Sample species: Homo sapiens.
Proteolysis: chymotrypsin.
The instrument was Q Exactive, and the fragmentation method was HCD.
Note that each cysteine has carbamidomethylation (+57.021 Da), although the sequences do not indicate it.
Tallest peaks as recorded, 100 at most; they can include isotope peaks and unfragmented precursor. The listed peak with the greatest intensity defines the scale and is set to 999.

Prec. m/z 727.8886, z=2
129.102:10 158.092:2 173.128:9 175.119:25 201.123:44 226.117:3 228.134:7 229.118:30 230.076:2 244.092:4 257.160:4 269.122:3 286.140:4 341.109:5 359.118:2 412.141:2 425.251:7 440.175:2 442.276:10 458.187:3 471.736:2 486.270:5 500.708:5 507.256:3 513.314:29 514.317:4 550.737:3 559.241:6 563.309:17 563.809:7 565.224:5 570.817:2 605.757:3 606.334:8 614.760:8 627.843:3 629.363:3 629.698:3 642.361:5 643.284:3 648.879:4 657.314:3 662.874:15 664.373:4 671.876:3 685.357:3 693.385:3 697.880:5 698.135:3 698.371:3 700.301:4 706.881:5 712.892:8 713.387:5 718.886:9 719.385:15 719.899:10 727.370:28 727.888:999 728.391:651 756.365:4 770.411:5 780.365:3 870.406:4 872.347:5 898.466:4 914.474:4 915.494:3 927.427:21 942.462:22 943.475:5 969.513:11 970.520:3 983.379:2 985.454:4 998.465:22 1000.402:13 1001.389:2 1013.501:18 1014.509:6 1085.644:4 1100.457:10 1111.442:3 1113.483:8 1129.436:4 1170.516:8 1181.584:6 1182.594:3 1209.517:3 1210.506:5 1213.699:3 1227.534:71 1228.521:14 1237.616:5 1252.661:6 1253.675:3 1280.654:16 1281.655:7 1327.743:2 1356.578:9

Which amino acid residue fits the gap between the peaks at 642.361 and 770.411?
For a gap of 128.050, the match is glutamine (Q), with residue mass 128.059.

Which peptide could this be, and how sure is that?
SIERAQQEAPAVR, confident

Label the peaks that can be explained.
y_1-NH3 = 158.092, a_2 = 173.128, y_1 = 175.119, b_2 = 201.123, y_2-NH3 = 257.160, y_4-NH3 = 425.251, y_4 = 442.276, b_8^2 = 471.736, b_4 = 486.270, b_9^2 = 507.256, y_5 = 513.314, y_5 M+1 = 514.317, y_10^2 = 563.309, y_10^2 M+1 = 563.809, y_11^2 = 627.843, y_6 = 642.361, b_6 = 685.357, parent-H2O^2 = 718.886, parent-NH3^2 = 719.385, parent^2 = 727.888, parent^2 M+1 = 728.391, y_7 = 770.411, y_8 = 898.466, a_8 = 914.474, b_8 = 942.462, y_9 = 969.513, y_9 M+1 = 970.520, b_9 = 1013.501, b_9 M+1 = 1014.509, b_11 = 1181.584, b_11 M+1 = 1182.594, y_11-NH3 = 1237.616, a_12 = 1252.661, a_12 M+1 = 1253.675, b_12 = 1280.654, b_12 M+1 = 1281.655

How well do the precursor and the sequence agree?
A theoretical m/z of 727.8891 puts the error at -0.8 ppm.